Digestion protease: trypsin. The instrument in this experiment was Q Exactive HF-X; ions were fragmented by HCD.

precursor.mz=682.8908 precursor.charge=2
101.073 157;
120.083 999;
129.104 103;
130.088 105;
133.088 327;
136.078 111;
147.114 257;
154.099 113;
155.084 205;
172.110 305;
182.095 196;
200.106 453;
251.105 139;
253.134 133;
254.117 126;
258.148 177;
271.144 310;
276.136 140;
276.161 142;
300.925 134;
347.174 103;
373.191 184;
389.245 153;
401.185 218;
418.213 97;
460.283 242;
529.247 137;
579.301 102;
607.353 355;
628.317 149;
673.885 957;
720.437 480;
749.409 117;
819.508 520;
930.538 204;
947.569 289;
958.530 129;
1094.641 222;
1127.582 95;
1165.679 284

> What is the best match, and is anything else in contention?
QAAFQVLFALEK (confidence 99%)

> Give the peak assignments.
y1 147.114, y2 276.161, y3 389.245, y4 460.283, y5 607.353, y6 720.437, y7 819.508, y8 947.569, y9 1094.641, y10 1165.679, b2 200.106, b3 271.144, b4 418.213, y1-H2O 129.104, y1-NH3 130.088, y2-H2O 258.148, y8-NH3 930.538, b2-H2O 182.095, b3-H2O 253.134, b3-NH3 254.117, b4-NH3 401.185, b5-NH3 529.247, b6-NH3 628.317, b9-H2O 958.530, a1 101.073, a2 172.110, precursor-H2O++ 673.885, internal FQ 276.136, internal AFQ 347.174, F immonium 120.083